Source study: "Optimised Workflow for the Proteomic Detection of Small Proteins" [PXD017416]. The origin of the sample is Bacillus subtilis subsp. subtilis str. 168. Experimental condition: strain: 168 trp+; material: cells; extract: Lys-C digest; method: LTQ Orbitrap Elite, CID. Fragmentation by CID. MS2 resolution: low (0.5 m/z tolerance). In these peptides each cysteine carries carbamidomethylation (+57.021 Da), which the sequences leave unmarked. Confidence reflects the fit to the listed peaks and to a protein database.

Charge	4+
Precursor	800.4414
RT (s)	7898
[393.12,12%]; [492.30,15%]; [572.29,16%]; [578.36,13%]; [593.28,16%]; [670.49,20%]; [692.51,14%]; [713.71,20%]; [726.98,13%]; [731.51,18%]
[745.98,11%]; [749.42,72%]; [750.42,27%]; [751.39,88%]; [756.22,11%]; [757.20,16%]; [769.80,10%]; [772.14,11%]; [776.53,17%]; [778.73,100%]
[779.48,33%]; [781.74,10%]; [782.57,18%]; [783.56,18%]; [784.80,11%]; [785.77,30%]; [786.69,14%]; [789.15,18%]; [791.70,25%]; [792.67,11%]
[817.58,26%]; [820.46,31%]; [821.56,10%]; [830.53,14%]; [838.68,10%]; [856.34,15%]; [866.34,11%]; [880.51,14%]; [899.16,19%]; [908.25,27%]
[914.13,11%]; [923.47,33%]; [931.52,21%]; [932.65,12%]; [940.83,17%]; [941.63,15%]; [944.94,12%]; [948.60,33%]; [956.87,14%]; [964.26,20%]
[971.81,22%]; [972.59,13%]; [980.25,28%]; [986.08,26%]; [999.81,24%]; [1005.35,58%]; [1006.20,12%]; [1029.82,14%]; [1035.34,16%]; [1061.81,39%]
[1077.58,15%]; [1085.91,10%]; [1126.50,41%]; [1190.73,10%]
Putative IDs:
#1 (carb)-ADYVLVAIGRKPRLDGLQLEQAGVDFSPK: 45%
Neutral mass: 3197.736 Da
Assignments:
* 393.12 = b3
* 492.30 = b4
* 593.28 = y5
* 692.51 = y6
* 749.42 = y7
* 750.42 = y7 isotope
* 751.39 = b20^3
* 820.46 = y8
* 821.56 = y8 isotope
* 856.34 = b15^2
* 931.52 = y9-NH3
* 932.65 = y9-NH3 isotope
* 948.60 = y9
* 1005.35 = b18^2
* 1061.81 = b19^2
* 1077.58 = y10
* 1126.50 = b20^2
* 1190.73 = y11